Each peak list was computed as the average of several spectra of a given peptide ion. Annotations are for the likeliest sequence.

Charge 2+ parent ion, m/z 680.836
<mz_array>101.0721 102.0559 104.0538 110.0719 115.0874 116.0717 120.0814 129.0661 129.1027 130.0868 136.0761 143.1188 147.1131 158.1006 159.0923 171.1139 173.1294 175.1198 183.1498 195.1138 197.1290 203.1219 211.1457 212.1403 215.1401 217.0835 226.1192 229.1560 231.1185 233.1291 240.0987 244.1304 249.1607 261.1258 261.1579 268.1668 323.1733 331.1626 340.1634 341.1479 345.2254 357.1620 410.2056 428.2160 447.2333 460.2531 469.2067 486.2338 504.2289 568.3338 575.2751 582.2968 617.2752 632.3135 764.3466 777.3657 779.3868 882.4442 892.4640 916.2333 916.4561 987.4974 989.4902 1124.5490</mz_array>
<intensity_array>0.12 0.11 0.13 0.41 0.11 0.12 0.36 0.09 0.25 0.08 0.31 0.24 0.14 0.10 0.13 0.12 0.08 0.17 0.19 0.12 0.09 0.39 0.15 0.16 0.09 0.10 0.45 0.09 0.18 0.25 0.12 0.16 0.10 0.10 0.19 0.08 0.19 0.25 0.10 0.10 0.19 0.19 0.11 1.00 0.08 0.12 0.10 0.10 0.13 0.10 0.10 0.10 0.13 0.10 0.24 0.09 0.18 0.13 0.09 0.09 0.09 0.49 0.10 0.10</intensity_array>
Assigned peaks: 147.1131 -> y1; 261.1579 -> y2; 447.2333 -> y3; 632.3135 -> y5; 779.3868 -> y6; 892.4640 -> y7; 240.0987 -> b2; 341.1479 -> b3; 469.2067 -> b4; 582.2968 -> b5; 129.1027 -> y1-H2O; 130.0868 -> y1-NH3; 244.1304 -> y2-NH3; 101.0721 -> immonium Q; 120.0814 -> immonium F; 159.0923 -> immonium W
Top hit: Q[Gln->pyro-Glu]QTQLFNAWNK
Match confidence: near certain
Mods: cyclisation to pyroglutamate on Q1
Protein match: Endonuclease-1 (endA, P25736)
Species: Escherichia coli
Order not shown by the fragments: Q1-Q2, N7-A8

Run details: The sample under study is from Escherichia coli. Frag. method: HCD.